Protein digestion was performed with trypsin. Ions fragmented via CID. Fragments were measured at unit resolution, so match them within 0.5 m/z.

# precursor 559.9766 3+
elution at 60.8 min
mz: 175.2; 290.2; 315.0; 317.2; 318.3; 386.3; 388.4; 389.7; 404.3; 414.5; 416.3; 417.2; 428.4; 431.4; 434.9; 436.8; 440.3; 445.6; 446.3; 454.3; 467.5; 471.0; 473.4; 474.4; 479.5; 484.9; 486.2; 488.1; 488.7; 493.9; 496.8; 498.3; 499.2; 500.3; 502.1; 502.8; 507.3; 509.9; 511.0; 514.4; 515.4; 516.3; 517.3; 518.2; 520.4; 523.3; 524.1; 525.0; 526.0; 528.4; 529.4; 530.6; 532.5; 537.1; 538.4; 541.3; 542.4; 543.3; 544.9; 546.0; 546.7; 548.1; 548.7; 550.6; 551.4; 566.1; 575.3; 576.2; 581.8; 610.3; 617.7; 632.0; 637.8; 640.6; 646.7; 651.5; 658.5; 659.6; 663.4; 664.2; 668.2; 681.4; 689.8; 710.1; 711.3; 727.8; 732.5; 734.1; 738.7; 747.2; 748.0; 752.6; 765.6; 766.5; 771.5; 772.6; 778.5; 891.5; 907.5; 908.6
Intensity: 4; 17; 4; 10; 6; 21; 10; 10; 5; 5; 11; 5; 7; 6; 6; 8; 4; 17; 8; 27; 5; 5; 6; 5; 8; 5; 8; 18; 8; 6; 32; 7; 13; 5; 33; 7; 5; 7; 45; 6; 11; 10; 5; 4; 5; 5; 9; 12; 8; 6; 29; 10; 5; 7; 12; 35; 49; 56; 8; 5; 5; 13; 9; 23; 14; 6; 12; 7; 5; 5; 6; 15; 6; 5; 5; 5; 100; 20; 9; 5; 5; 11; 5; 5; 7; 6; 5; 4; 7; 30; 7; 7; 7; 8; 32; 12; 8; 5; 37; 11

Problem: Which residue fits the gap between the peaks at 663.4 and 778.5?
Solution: Here the gap is 115.1, a match for aspartate (D) with its residue mass of 115.0.

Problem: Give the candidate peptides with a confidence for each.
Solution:
  GQLHLNDEIEIVGIK | 99%

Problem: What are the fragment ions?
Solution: 317.2 y3; 386.3 y7^2; 389.7 b7^2; 416.3 y4; 454.3 b8^2; 511.0 b9^2; 529.4 y5; 530.6 y5 M+1; 541.3 y14^3; 575.3 b10^2; 632.0 b11^2; 658.5 y6; 659.6 y6 M+1; 663.4 b6; 664.2 b6 M+1; 681.4 b12^2 or y12-H2O^2; 747.2 y13^2; 771.5 y7; 772.6 y7 M+1; 778.5 b7; 907.5 b8; 908.6 b8 M+1

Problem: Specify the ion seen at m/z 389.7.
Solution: That's b7^2 at m/z 389.7, in other words the first 7 residues (GQLHLND), charge 2+.

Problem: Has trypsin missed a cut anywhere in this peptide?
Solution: Missed cleavages: none.

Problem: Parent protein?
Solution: Elongation factor Tu (tuf, A0A1M5ZS90, Butyrivibrio fibrisolvens), residues 236 to 250.

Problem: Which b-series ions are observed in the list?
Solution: b6, b7, b8, b9, b10 and b11.